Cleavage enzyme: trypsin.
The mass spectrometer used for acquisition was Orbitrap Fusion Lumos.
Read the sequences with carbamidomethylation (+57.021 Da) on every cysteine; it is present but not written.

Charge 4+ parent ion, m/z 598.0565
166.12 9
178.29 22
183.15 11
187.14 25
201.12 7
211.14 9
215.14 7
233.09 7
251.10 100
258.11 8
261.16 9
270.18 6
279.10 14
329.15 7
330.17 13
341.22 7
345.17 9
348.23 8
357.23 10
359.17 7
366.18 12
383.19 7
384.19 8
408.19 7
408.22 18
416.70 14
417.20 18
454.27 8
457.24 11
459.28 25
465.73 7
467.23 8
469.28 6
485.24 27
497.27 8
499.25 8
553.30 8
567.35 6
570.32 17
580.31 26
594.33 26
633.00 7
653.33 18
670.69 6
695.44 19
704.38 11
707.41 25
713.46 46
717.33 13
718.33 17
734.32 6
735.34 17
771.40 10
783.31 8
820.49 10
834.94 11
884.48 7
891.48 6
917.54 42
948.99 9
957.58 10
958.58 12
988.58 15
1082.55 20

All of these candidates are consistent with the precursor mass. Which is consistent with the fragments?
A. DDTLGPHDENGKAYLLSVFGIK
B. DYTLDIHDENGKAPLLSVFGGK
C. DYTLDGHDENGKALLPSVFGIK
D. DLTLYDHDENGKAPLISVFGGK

B (DYTLDIHDENGKAPLLSVFGGK).

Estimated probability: 0.99
Annotation:
a2 251.10
y9 917.54
y6 594.33
y9++ 459.28
y7 707.41
y4 408.22
y10 988.58
b2 279.10
int. TLD 330.17
int. DIH 366.18
y16++ 834.94
y20+++ 704.38
y8 820.49
y18++ 948.99
y3 261.16
y18+++ 633.00
y17++ 891.48
y19+++ 670.69